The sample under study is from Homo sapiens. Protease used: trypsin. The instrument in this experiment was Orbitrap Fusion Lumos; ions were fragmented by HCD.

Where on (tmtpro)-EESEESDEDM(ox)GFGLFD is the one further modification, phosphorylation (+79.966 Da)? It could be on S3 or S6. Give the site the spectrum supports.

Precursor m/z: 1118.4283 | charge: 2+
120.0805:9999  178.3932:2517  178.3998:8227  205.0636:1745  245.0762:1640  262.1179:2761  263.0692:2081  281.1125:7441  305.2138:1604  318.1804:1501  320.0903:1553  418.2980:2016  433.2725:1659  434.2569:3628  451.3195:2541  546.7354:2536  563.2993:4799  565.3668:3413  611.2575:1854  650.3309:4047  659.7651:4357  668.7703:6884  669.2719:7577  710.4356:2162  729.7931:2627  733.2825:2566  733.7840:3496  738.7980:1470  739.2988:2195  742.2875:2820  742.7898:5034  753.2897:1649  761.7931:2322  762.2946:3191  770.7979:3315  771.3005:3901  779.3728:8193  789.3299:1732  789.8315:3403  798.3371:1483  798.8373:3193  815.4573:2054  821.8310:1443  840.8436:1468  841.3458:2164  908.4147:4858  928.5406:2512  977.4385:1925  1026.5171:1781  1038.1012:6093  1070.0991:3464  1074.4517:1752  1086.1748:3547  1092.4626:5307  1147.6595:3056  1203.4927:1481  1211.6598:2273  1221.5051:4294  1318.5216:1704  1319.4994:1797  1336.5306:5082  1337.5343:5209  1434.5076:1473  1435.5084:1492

Result: site S6, (tmtpro)-EESEES(ph)DEDM(ox)GFGLFD. The modification must be on S6, not on S3, to fit b3 at 650.3309, b4 at 779.3728 and b5 at 908.4147.

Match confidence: secure
Labelled peaks: {"imm(F)": 120.0805, "int GFG": 262.1179, "y2": 281.1125, "cleaved tag": 305.2138, "int FGL": 318.1804, "int DM(ox)G": 320.0903, "b1": 434.2569, "b2": 563.2993, "b3": 650.3309, "b4": 779.3728, "b5": 908.4147, "b6-H3PO4": 977.4385, "b7-H3PO4": 1092.4626, "b8-H3PO4": 1221.5051, "b9-H3PO4": 1336.5306, "b9-H3PO4 iso1": 1337.5343, "b9": 1434.5076, "b9 iso1": 1435.5084}